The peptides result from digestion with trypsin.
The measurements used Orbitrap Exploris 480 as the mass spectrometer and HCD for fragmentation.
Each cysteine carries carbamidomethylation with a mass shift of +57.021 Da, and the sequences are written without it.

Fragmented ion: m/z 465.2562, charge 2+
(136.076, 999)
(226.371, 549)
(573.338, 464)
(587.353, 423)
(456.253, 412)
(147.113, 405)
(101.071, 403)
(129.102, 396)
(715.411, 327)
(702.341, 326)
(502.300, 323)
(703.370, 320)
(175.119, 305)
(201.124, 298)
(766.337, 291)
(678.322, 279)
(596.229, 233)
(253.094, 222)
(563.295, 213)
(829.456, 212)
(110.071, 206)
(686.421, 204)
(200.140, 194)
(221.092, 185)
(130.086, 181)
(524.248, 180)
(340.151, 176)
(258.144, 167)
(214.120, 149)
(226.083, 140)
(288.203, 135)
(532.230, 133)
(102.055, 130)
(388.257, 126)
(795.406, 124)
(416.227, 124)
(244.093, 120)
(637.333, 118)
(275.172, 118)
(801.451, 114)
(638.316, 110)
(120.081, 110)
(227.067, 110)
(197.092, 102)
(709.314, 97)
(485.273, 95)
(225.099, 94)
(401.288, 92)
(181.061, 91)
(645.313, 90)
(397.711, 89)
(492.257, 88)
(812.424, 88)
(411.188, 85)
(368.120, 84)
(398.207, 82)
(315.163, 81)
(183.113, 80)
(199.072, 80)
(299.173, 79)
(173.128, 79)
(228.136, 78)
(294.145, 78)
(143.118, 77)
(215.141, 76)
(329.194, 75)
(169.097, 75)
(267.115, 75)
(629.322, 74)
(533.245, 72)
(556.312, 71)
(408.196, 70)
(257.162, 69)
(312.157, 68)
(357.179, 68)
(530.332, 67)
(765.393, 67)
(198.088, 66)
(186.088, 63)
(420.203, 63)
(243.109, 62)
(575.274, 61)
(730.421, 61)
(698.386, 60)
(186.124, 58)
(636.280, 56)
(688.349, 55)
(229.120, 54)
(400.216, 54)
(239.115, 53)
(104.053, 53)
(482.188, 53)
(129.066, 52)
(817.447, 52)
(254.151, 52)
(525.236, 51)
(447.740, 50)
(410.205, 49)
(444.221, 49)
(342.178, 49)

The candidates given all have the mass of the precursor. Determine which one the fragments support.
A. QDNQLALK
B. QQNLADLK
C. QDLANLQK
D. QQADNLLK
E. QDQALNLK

Option C: QDLANLQK.

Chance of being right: 99%
Marked peaks: y5 (573.34), parent-H2O^2 (456.25), y1 (147.11), a1 (101.07), y1-H2O (129.10), y4 (502.30), y6 (686.42), y1-NH3 (130.09), b5-H2O (524.25), b3-NH3 (340.15), y2-NH3 (258.14), b2-H2O (226.08), y3 (388.26), b2 (244.09), b6-H2O (637.33), y2 (275.17), y7 (801.45), b6-NH3 (638.32), b2-NH3 (227.07), y4-NH3 (485.27), b4-NH3 (411.19), internal LAN (299.17), y5-NH3 (556.31), y2-H2O (257.16), b3 (357.18), b7-H2O (765.39), b5-NH3 (525.24), b4-H2O (410.21)